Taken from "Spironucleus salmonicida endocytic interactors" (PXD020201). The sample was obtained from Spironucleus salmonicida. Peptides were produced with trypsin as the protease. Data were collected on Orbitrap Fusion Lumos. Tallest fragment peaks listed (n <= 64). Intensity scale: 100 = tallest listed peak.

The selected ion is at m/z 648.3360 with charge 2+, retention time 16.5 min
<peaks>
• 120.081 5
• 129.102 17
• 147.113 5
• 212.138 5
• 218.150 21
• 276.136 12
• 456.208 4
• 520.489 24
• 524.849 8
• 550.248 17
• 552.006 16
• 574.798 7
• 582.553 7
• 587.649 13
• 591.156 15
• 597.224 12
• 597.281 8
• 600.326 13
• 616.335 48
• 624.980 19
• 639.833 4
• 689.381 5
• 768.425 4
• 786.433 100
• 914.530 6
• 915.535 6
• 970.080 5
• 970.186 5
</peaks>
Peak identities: y1 = 147.11, y2 = 218.15, y7 = 689.38, y8 = 786.43, y9 = 914.53, y11²⁺ = 574.80, y1-H2O = 129.10, y8-H2O = 768.43, prec-CH4SO²⁺ = 616.34, internal M[+15.9949]K = 276.14, internal PASEA = 456.21, imm(F) = 120.08, y9 iso1 = 915.54
Interpretation: FSM[+15.9949]KPASEALAK, probability 99%
Mods: oxidation on M3 | Chemical formula: C57H94N14O18S | Matched intensity: 58% | Bond coverage: 6 of 11 | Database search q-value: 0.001 | Source protein: Phosphoglycerate kinase (SS50377_11033, V6LVR5) | Location: 76-87 | Neutral mass: 1294.657 Da | Order not shown by the fragments: S2-M3, A6-L10